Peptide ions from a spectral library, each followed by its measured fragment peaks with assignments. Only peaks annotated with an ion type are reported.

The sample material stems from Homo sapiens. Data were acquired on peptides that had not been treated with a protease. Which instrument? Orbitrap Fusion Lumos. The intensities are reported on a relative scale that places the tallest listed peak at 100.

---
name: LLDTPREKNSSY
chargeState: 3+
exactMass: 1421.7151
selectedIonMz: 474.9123
masses: [1309.643, 1291.633, 1196.555, 1178.548, 1081.529, 980.482, 963.458, 712.375, 269.114, 229.119, 227.176, 217.083, 199.181, 189.088, 182.082, 136.076]
heights: [86, 11, 100, 15, 29, 19, 4, 2, 3, 3, 4, 3, 19, 4, 4, 2]
ion: ["y11+", "y11-H2O+", "y10+", "y10-H2O+", "y9+", "y8+", "y8-NH3+", "int PREKNS", "y2+", "int LD", "b2+", "int DT", "a2+", "int DT-CO", "y1+", "imm(Y)"]
Estimated confidence: firm, 99%

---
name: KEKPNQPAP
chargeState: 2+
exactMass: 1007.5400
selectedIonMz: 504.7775
masses: [1008.550, 893.488, 876.460, 865.491, 822.448, 805.424, 751.413, 725.397, 708.371, 438.242, 386.242, 284.161, 240.135, 169.098, 116.071]
heights: [38, 100, 29, 20, 10, 4, 5, 21, 4, 4, 5, 9, 6, 7, 29]
ion: ["precursor+", "b8+", "b8-NH3+", "a8+", "b7+", "b7-NH3+", "y7+", "b6+", "b6-NH3+", "b8-H2O++", "b3+", "y3+", "b2-H2O+", "y2-H2O+", "y1+"]
Estimated confidence: firm, 99%

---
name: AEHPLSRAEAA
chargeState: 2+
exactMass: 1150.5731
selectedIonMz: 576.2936
masses: [1151.586, 1080.550, 1062.539, 991.500, 951.505, 933.493, 862.449, 814.446, 791.420, 717.393, 654.361, 604.308, 338.147, 320.137, 267.110, 235.120, 201.088, 110.072]
heights: [96, 4, 7, 9, 41, 9, 3, 100, 2, 5, 1, 3, 23, 6, 2, 1, 1, 9]
ion: ["precursor+", "y10+", "b10+", "b9+", "y9+", "y9-H2O+", "b8+", "y8+", "b7+", "y7+", "int PLSRAE", "y6+", "b3+", "b3-H2O+", "int EH", "int HP", "b2+", "imm(H)"]
Estimated confidence: firm, 99%

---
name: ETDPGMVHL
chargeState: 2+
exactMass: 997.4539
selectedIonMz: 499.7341
masses: [768.374, 653.346, 556.293, 522.251, 482.190, 425.198, 385.192, 368.230, 328.115, 269.162, 237.135, 231.098, 213.088, 203.103, 110.072, 102.055]
heights: [14, 100, 16, 12, 4, 2, 2, 6, 3, 15, 2, 2, 5, 5, 4, 2]
ion: ["y7+", "y6+", "y5+", "int PGMVH", "b5-H2O+", "int GMVH", "int PGMV", "y3+", "b3-H2O+", "y2+", "int VH", "b2+", "b2-H2O+", "a2+", "imm(H)", "a1+"]
Estimated confidence: firm, 99%